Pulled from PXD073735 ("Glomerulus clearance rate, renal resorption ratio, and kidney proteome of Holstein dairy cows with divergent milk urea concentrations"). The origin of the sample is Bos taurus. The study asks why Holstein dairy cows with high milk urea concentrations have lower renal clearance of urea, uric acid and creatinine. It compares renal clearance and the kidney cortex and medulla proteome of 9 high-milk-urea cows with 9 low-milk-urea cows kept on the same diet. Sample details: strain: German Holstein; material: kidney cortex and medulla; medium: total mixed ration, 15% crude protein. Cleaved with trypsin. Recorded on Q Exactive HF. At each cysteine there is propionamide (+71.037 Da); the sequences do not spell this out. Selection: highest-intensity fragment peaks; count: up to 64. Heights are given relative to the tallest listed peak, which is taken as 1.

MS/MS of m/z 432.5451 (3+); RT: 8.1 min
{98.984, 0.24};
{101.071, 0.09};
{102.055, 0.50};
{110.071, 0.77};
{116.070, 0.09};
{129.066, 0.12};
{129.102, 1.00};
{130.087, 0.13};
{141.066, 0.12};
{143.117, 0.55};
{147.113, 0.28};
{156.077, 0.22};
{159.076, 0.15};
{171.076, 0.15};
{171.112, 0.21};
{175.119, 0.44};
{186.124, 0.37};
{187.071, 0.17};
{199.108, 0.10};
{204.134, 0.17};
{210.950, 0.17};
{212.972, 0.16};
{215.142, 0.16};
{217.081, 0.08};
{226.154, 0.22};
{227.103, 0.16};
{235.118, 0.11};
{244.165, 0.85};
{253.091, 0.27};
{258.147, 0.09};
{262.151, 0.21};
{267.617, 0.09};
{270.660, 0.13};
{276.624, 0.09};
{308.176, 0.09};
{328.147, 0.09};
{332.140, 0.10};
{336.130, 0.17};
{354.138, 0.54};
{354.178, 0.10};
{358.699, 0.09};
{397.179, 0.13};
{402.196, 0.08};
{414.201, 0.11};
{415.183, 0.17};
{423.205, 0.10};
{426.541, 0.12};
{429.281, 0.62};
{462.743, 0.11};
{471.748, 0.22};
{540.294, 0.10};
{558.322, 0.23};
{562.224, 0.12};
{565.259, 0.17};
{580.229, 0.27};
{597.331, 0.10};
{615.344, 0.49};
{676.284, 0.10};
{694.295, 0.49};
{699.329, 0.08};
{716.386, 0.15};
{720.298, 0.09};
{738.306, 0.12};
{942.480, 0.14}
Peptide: TDHPETGEGKPK
Conf.: secure
Other contenders: none found
PTMs: none | Formula: C54H86N16O21 | Calculated mass: 1294.6153 Da | Intensity explained: 67% | Species: Bos taurus | Observed mass: 1294.613 Da | Residues the ladder does not order: T1-D2, P4-E5, G9-K10
Peaks accounted for: {"imm. E": 102.055, "imm. H": 110.071, "y1-H2O": 129.102, "y1-NH3": 130.087, "int(TG-H2O)": 141.066, "y1": 147.113, "int(TG)": 159.076, "int(GK)": 186.124, "int(GE)": 187.071, "int(PE-CO)": 199.108, "y4++": 215.142, "b2": 217.081, "y2-H2O": 226.154, "int(PE)": 227.103, "int(HP)": 235.118, "y2": 244.165, "int(DH)": 253.091, "y5-H2O++": 270.660, "y6++": 308.176, "int(PET)": 328.147, "b6-H2O++": 332.140, "b3-H2O": 336.130, "b3": 354.138, "y7++": 358.699, "prec-H2O+++": 426.541, "y4": 429.281, "y9-H2O++": 462.743, "y9++": 471.748, "y5": 558.322, "b5-H2O": 562.224, "b5": 580.229, "y6-H2O": 597.331, "y6": 615.344, "y7": 716.386, "b7-H2O": 720.298, "b7": 738.306, "y9": 942.480}